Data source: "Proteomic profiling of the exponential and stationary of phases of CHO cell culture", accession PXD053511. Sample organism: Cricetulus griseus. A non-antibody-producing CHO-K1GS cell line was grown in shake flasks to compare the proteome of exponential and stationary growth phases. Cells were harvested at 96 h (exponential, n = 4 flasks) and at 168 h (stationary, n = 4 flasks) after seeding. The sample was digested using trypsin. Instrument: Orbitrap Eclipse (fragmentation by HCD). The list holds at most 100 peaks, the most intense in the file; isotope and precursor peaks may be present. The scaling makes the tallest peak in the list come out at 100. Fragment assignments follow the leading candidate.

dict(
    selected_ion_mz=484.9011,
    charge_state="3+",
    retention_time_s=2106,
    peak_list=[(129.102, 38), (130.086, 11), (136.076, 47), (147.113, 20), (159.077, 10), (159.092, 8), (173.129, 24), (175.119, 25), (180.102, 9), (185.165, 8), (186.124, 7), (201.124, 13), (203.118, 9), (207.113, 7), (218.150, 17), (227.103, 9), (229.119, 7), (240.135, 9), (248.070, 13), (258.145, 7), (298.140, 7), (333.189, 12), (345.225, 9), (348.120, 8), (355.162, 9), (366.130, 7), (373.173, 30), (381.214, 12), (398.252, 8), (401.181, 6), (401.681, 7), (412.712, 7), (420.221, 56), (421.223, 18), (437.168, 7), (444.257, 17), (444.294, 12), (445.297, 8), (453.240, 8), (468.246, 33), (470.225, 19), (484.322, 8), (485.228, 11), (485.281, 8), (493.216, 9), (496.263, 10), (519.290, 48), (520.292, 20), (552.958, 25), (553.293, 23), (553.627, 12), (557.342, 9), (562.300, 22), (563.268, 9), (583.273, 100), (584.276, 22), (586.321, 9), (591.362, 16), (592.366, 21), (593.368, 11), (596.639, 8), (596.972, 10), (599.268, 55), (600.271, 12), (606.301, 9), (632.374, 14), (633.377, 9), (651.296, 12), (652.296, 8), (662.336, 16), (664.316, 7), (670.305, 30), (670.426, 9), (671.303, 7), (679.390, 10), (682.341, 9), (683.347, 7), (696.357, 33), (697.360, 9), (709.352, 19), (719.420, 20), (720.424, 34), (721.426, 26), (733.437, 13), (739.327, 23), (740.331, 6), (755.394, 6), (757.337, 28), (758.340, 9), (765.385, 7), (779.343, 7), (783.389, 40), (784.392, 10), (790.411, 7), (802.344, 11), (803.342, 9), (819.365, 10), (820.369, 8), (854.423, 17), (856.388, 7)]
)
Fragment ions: 147.113 = y1 +K, 218.150 = y2 +A, 381.214 = y3 +Y, 468.246 = y4 +S, 583.273 = y5 +D, 696.357 = y6 +I, 783.389 = y7 +S, 854.423 = y8 +A, 258.145 = b2 +KE, 373.173 = b3 +D, 470.225 = b4 +P, 599.268 = b5 +E, 670.305 = b6 +A, 757.337 = b7 +S, 129.102 = y1-H2O, 130.086 = y1-NH3, 201.124 = y2-NH3, 765.385 = y7-H2O, 240.135 = b2-H2O, 355.162 = b3-H2O, 227.103 = b4-NH3²⁺, 739.327 = b7-H2O, 159.077 = int AS, 229.119 = int ID, 298.140 = int PEA, 348.120 = int DSY-H2O, 366.130 = int DSY, 437.168 = int DSYA, 136.076 = immonium Y, 584.276 = y5 isotope, 600.271 = b5 isotope, 671.303 = b6 isotope, 697.360 = y6 isotope, 740.331 = b7-H2O isotope, 758.340 = b7 isotope, 784.392 = y7 isotope
Proposed peptide: KEDPEASIDSYAK (near certain)
Modifications: none | Chemical formula: C62H97N15O25 | Calculated monoisotopic mass: 1451.6780 Da | Mass error: +2.4 ppm | Share of listed intensity explained: 46% | Cleavages seen: 11 of 12 | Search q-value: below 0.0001 | Protein's organism: Cricetulus griseus
Likely co-fragmented peptide: SC[Carbamidomethyl]QFVAVR, charge 2, m/z 483.75; its peaks: 175.119 = y1, 248.070 = b2, 345.225 = y3, 444.294 = y4, 591.362 = y5, 719.420 = y6